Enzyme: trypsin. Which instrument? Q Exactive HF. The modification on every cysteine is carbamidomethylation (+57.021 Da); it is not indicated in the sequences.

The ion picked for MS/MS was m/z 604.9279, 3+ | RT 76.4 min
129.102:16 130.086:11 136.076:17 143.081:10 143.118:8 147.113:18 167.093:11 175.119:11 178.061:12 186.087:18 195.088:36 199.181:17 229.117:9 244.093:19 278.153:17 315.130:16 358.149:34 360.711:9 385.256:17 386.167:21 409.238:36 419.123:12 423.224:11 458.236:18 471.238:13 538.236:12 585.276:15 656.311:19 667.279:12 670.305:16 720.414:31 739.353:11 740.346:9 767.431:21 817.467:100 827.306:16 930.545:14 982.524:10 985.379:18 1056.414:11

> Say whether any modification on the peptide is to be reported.
No, nothing to report.

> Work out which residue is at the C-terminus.
Lysine (K)

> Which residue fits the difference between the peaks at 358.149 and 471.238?
The interval measures 113.089 and matches leucine or isoleucine (L/I), residue mass 113.084.

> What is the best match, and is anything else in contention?
GHYLNATAGTCEEMMK
Est. probability: 99%

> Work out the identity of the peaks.
129.102,y1-18
130.086,y1-17
136.076,immonium Y
147.113,y1
167.093,a2
195.088,b2
278.153,y2
358.149,b3
419.123,CEE internal
471.238,b4
538.236,y4
585.276,b5
656.311,b6
667.279,y5
739.353,b7-18
827.306,y6
985.379,y8
1056.414,y9
Apparently also in the isolation window: AAQDIANAELPPTHPIR (3+), giving b2 143.081, y1 175.119, y3 385.256, b4 386.167, y6 720.414, y7 817.467, y8 930.545